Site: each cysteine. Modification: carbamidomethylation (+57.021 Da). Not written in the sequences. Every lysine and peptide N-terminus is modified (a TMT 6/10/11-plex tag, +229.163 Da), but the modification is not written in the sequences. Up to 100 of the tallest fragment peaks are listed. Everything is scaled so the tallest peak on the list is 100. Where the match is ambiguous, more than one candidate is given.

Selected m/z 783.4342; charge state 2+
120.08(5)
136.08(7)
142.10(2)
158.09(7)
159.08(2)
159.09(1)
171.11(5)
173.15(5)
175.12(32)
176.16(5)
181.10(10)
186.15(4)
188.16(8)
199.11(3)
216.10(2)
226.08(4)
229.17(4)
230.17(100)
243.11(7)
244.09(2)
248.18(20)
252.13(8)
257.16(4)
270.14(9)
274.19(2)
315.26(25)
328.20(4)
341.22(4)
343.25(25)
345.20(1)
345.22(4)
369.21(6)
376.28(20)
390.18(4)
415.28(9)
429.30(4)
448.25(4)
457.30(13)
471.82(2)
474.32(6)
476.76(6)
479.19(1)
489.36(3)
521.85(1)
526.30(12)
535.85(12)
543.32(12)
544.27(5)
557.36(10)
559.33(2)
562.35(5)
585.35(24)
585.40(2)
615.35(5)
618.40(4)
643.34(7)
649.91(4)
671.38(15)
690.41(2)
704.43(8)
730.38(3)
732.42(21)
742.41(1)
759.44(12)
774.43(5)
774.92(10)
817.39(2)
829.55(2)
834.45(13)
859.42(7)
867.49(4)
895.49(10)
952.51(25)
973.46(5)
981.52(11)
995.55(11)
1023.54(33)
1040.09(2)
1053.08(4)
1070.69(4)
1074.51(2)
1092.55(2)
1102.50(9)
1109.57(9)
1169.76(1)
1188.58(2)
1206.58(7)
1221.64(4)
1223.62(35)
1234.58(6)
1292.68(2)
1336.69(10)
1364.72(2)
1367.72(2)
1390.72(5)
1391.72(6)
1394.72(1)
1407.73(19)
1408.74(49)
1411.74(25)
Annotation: y1 +R 175.12 | y2 +V 274.19 | y3 +A 345.22 | y5 +PT 543.32 | y7 +GA 671.38 | y8 +Y 834.45 | y9 +F 981.52 | y10 +Q 1109.57 | y11 +N 1223.62 | b1 +I 343.25 | b2 +N 457.30 | b3 +Q 585.35 | b4 +F 732.42 | b5 +Y 895.49 | b6 +G 952.51 | b7 +A 1023.54 | b9 +PT 1221.64 | b10 +A 1292.68 | y1-NH3 158.09 | y2-NH3 257.16 | y3-NH3 328.20 | y5-NH3 526.30 | y10-NH3 1092.55 | y11-NH3 1206.58 | a1 315.26 | a2 429.30 | a3 557.36 | a4 704.43 | a5 867.49 | a7 995.55 | precursor-H2O 2+ 774.43 | precursor-NH3 2+ 774.92 | int(AV) 171.11 | int(PT-H2O) 181.10 | int(PT) 199.11 | int(NQ) 243.11 | int(APT-H2O) 252.13 | int(APT) 270.14 | int(PTAV) 369.21 | int(NQF) 390.18 | imm F 120.08 | imm Y 136.08 | tag ion 230.17
Sequence: INQFYGAPTAVR (confidence 99%)
Mods: only the fixed ones
Calculated monoisotopic mass: 1564.8565 Da
Precursor mass error: -1.7 ppm
Share of listed intensity explained: 62%
Bond coverage: 10 of 11
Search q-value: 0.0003
Protein: Acetyl-coenzyme A synthetase 2-like, mitochondrial (ACSS1, Q9NUB1)
Protein's organism: Homo sapiens
Residues the ladder does not order: P8-T9

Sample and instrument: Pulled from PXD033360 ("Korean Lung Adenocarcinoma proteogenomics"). Species: Homo sapiens. Sample conditions: material: lung tissue; clinical group: never-smoker lung adenocarcinoma without EGFR or ALK alteration; extract: tryptic peptides, high-pH reversed-phase fraction, global proteome; fraction: 12. Proteolytic enzyme: trypsin. Instrument and fragmentation method: Q Exactive, HCD.